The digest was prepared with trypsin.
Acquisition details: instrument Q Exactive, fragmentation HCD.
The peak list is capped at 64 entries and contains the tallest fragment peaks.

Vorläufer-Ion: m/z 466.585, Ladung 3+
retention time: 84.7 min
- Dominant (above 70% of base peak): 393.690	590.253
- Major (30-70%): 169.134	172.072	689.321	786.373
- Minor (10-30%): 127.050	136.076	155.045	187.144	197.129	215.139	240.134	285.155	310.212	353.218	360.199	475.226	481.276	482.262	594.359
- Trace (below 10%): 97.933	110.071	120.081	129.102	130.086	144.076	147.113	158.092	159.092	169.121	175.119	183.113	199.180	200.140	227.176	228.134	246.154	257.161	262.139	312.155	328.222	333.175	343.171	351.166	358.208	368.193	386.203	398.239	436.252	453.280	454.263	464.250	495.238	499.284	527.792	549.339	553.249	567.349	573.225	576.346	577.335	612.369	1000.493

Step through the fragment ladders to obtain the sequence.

Taking the precursor at m/z 466.585 with its charge of 3+, we get a neutral mass of 1396.733 Da.

Take water plus a proton (19.018) as the start and read the y series from the C-terminus:
y1 175.119: +156.101 = R
y2 246.154: +71.035 = A
y3 360.199: +114.045 = N
y4 475.226: +115.027 = D
y5 590.253: +115.027 = D
y6 689.321: +99.068 = V
y7 786.373: +97.052 = P
MH+ minus the last y ion: 611.37 = unidentified residues

b fragments, read from the N-terminus, starting with one proton (1.007):
b2 172.072: +171.065 = a gap that fits G + N (order open)
b3 285.155: +113.083 = L/I
b4 398.239: +113.084 = L/I
b5 499.284: +101.045 = T
b6 612.369: +113.085 = L/I

That gives <gap 171.065>LLTLPVDDNAR; these steps do not settle the rest. Each L may be isoleucine.

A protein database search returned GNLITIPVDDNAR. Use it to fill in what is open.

GN accounts for the 171.065 gap (calc. 171.064).
Whole peptide: calculated 1396.731 Da, measured 1396.733.

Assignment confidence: very strong
Ion assignments:
- 175.12: y1+ +R
- 246.15: y2+ +A
- 360.20: y3+ +N
- 475.23: y4+ +D
- 590.25: y5+ +D
- 689.32: y6+ +V
- 786.37: y7+ +P
- 393.69: y7++
- 172.07: b2+ +GN
- 285.16: b3+ +L
- 398.24: b4+ +I
- 499.28: b5+ +T
- 612.37: b6+ +I
- 158.09: y1-NH3+
- 343.17: y3-NH3+
- 573.23: y5-NH3+
- 155.05: b2-NH3+
- 481.28: b5-H2O+
- 482.26: b5-NH3+
- 594.36: b6-H2O+
- 144.08: a2+
- 257.16: a3+
- 169.13: internal PV-CO
- 187.14: internal IT-CO
- 197.13: internal PV
- 199.18: internal LI-CO
- 200.14: internal NL-CO
- 215.14: internal IT
- 227.18: internal LI
- 228.13: internal NL
- 310.21: internal IPV
- 312.16: internal PVD
- 328.22: internal LIT